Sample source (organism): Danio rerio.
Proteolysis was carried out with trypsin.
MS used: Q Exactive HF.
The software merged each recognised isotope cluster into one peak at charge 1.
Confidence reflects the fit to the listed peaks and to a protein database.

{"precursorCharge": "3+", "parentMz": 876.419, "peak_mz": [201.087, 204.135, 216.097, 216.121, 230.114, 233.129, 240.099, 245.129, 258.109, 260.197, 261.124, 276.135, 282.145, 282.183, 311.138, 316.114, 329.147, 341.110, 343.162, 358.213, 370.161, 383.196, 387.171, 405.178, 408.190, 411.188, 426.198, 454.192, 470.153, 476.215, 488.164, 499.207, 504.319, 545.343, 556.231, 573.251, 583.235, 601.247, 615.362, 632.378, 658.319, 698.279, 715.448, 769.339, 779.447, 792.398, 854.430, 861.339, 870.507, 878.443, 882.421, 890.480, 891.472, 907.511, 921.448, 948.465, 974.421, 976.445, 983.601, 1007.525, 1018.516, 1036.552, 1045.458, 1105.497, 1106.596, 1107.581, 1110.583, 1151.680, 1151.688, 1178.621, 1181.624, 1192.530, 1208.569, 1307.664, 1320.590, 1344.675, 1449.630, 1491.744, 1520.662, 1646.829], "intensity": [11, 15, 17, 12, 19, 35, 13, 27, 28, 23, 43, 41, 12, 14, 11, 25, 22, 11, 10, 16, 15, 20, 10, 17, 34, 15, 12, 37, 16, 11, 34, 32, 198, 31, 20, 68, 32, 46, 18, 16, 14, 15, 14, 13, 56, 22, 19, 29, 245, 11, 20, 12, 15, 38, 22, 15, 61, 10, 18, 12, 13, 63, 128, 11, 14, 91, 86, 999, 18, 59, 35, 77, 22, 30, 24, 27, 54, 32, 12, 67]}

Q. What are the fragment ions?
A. {"260.197": "y2 +IK", "204.135": "y3^2 +F", "504.319": "y4 +P", "632.378": "y5 +Q", "779.447": "y6 +F", "907.511": "y7 +Q", "1036.552": "y8 +E", "1107.581": "y9 +A", "1178.621": "y10 +A", "1307.664": "y11 +E", "216.097": "b2 +SQ", "698.279": "b6", "861.339": "b7 +Y", "974.421": "b8 +L", "1045.458": "b9 +A", "1192.530": "b10 +F", "1320.590": "b11 +Q", "1449.630": "b12 +E", "1520.662": "b13 +A", "890.480": "y7-NH3", "311.138": "internal QEA-H2O", "329.147": "internal QEA", "358.213": "internal PFI", "405.178": "internal FQE", "476.215": "internal AFQE"}

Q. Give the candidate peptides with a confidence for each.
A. SQESEHYLAFQEAAEQFQPFIK, probability 99%

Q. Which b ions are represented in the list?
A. b2, b6, b7, b8, b9, b10, b11, b12 and b13.

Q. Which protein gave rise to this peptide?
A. Calsequestrin (casq2, Q6DI16), residues 174 to 195.

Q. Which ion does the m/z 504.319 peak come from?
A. It is y4 at m/z 504.319: the last 4 residues (PFIK), charge 1+.

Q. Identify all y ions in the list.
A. y2, y3, y4, y5, y6, y7, y8, y9, y10 and y11.